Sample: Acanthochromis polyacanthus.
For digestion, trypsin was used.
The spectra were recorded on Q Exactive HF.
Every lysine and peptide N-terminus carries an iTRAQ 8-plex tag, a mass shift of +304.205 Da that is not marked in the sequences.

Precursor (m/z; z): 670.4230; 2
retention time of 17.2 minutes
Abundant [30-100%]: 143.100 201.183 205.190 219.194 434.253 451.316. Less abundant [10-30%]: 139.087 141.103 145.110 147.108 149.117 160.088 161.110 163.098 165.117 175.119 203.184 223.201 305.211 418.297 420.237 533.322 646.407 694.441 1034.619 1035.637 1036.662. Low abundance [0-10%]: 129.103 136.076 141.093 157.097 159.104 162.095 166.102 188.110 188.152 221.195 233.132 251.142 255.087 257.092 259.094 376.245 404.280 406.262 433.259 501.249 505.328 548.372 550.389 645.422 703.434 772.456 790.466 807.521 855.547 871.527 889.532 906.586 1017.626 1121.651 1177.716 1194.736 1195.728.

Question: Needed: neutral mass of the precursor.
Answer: 1338.831 Da, from (m/z − 1.00728) × 2.

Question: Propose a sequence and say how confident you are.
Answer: EVIGSVK
P(correct): 0.99
Not ruled out: none close

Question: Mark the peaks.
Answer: b1 (434.253) | y1 (451.316) | b2 (533.322) | cleaved tag (305.211) | b3 (646.407) | y4 (694.441) | y6 (906.586) | y5 (807.521) | a2 (505.328) | b6 (889.532) | b5 (790.466) | b5-H2O (772.456) | a1 (406.262) | y2 (550.389) | b6-H2O (871.527) | b4 (703.434)

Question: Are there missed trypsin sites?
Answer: There are none.

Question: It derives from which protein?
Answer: Calcium-transporting ATPase (A0A3Q1EVE2), residues 603 to 609 (shared; other genes: 1).

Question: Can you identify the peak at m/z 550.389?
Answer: The ion observed at m/z 550.389 is y2. It represents the last 2 residues (VK), charge 1+.